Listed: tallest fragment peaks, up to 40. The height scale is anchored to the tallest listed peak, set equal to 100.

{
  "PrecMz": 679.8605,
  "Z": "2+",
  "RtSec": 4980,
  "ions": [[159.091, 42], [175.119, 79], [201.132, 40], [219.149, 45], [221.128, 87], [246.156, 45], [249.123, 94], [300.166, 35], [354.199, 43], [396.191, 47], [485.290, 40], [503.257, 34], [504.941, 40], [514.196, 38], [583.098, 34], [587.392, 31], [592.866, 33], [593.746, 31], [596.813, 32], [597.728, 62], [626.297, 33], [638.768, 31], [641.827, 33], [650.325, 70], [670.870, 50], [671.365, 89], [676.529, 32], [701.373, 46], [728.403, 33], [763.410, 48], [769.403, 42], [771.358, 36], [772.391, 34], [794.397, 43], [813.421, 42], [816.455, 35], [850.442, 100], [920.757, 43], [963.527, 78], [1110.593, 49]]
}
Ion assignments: y1 = 175.119, a2 = 221.128, y2 = 246.156, b2 = 249.123, b3 = 396.191, y5 = 503.257, y6 = 650.325, y7 = 763.410, y8 = 850.442, y9 = 963.527, y10 = 1110.593
Sequence: TFFLSLFGAEAR, near certain
Elemental formula: C65H95N15O17 | Bonds covered: 8 of 11 | Protein's organism: Toxoplasma gondii | Precursor neutral mass: 1357.706 Da | Order not shown by the fragments: T1-F2, G8-E10

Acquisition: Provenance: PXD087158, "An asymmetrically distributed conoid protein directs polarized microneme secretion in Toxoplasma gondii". The sample comes from Toxoplasma gondii ME49. Recorded for this sample: extract: streptavidin enrichment of biotinylated proteins, in-gel tryptic digest. Protein digestion was performed with trypsin.